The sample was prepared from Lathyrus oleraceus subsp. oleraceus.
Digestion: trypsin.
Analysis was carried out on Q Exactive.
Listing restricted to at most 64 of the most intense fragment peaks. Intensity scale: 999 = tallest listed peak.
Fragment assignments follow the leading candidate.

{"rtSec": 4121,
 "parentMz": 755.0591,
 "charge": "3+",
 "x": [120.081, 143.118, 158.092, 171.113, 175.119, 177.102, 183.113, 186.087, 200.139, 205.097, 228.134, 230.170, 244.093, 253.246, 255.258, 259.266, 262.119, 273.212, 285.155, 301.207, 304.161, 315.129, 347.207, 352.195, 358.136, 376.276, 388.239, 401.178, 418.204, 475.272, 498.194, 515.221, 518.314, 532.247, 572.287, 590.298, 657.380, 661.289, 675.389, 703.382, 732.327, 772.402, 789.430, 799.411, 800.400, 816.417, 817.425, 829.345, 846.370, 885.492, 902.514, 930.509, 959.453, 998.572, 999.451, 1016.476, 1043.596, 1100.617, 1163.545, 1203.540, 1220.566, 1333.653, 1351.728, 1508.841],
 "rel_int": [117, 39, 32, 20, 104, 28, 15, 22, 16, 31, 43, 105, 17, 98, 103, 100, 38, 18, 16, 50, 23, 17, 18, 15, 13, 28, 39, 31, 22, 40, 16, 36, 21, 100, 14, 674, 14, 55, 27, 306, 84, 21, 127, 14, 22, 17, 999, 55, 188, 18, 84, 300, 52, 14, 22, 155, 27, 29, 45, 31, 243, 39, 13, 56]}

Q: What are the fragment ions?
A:
y1 +R	175.119
y2 +E	304.161
y3 +N	418.204
y4 +N	532.247
y5 +E	661.289
y6 +A	732.327
y7 +N	846.370
y8 +I	959.453
y9 +G	1016.476
y10 +F	1163.545
y11 +G	1220.566
y12 +I	1333.653
b1 +[+229.1629]-A	301.207
b2 +S	388.239
b3 +S	475.272
b4 +D	590.298
b5 +L	703.382
b6 +N	817.425
b7 +L	930.509
b8 +I	1043.596
b9 +G	1100.617
y1-NH3	158.092
y3-NH3	401.178
y4-NH3	515.221
y7-NH3	829.345
y9-NH3	999.451
y11-NH3	1203.540
b4-H2O	572.287
b6-H2O	799.411
b6-NH3	800.400
a1	273.212
a5	675.389
a6	789.430
a7	902.514
internal-IG-CO	143.118
internal-IG	171.113
internal-GF-CO	177.102
internal-NA	186.087
internal-LN-CO	200.139
internal-GF	205.097
internal-LN	228.134
internal-EN	244.093
internal-GFG	262.119
internal-GIN	285.155
internal-NAE	315.129
internal-ENN	358.136
F immonium	120.081
tag ion	230.170

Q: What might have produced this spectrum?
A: [+229.1629]-ASSDLNLIGFGINAENNER (confidence 99%)

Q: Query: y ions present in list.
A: y1, y2, y3, y4, y5, y6, y7, y8, y9, y10, y11 and y12.

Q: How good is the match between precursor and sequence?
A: Using the theoretical m/z of 755.0554, one obtains an error of +4.9 ppm.